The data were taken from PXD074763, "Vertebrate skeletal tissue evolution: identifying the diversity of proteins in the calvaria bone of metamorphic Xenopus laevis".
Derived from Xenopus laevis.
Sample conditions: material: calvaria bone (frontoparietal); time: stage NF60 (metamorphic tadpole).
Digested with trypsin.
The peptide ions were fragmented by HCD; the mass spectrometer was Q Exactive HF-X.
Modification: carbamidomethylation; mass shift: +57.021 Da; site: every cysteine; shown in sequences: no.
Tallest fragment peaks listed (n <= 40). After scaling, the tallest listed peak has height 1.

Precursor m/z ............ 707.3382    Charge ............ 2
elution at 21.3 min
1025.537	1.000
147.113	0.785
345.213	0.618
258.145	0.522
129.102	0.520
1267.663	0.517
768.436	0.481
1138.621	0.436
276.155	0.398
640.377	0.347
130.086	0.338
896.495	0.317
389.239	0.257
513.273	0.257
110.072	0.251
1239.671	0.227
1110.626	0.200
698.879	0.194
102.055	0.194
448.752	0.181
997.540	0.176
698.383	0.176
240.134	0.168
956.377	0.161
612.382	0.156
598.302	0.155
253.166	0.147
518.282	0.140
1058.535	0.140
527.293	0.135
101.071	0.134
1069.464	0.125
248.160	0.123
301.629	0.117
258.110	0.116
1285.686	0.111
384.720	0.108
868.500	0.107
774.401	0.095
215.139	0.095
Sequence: MSHN[+0.9840]NLEEIPTK (low, 60%); or MSHNN[+0.9840]LEEIPTK (very low, 35%)
The doubt is over which residue is modified.
Precursor neutral mass: 1412.662 Da
Annotated peaks (first sequence):
* 102.055 = immonium E
* 110.072 = immonium H
* 129.102 = y1-H2O
* 130.086 = y1-NH3
* 147.113 = y1
* 248.160 = y2
* 345.213 = y3
* 598.302 = y10++
* 956.377 = b8
* 1058.535 = y9
* 1069.464 = b9